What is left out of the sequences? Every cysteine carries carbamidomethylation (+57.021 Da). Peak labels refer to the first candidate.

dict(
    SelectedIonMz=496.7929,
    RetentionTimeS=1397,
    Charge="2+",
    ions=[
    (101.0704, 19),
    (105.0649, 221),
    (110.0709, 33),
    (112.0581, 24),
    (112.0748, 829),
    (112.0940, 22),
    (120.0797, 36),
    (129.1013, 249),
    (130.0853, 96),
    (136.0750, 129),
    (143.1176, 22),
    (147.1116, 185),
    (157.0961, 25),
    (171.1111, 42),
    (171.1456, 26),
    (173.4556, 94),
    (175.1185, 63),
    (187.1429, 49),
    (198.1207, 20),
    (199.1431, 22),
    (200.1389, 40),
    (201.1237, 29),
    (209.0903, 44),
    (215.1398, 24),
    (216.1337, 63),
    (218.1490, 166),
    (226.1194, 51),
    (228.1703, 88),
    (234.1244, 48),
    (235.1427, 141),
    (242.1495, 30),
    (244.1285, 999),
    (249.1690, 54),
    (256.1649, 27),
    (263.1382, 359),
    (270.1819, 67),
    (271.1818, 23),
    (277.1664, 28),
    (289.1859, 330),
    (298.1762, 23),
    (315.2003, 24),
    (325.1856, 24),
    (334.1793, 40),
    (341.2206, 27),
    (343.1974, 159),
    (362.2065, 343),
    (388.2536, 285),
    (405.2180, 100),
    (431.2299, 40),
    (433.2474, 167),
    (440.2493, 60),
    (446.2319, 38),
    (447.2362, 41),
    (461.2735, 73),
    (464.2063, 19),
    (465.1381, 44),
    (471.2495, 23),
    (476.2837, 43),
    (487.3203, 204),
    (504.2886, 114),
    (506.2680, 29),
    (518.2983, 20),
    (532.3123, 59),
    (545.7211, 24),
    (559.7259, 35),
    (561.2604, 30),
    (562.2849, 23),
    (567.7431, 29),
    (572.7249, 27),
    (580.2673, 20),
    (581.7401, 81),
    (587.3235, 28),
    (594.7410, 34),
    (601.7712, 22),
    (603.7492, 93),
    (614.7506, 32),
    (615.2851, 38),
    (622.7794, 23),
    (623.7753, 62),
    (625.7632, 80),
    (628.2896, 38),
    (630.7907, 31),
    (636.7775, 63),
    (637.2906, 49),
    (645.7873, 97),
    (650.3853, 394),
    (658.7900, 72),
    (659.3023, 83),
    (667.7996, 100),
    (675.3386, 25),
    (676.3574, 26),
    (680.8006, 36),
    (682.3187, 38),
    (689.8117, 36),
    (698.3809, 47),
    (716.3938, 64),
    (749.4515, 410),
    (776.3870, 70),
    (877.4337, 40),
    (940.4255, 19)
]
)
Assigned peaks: 147.11 y1 | 218.15 y2 | 289.19 y3 | 388.25 y4 | 487.32 y5 | 650.39 y6 | 749.45 y7 | 244.13 b2 | 343.20 b3 | 129.10 y1-H2O | 130.09 y1-NH3 | 200.14 y2-H2O | 201.12 y2-NH3 | 226.12 b2-H2O | 325.19 b3-H2O | 216.13 a2 | 315.20 a3 | 242.15 int(VAA) | 270.18 int(VVA) | 362.21 int(VYV) | 461.27 int(VYVV) | 518.30 int(K[+27.9949]VYV) | 136.08 immonium Y
Interpretation: SK[+27.9949]VYVVAAK (confidence 85%)
Formula: C46H77N11O13; Calculated mass: 991.5702 Da; Mass error: +1.0 ppm; Explained intensity: 47%; Taxon: Fusobacterium nucleatum; Neutral mass: 991.571 Da

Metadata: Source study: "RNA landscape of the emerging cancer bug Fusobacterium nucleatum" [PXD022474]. Biological source: Fusobacterium nucleatum subsp. nucleatum ATCC 23726. Sample conditions: strain: ATCC 23726. Enzyme used for proteolysis: trypsin. Peptides were fragmented with HCD and the spectra were recorded on Orbitrap Fusion.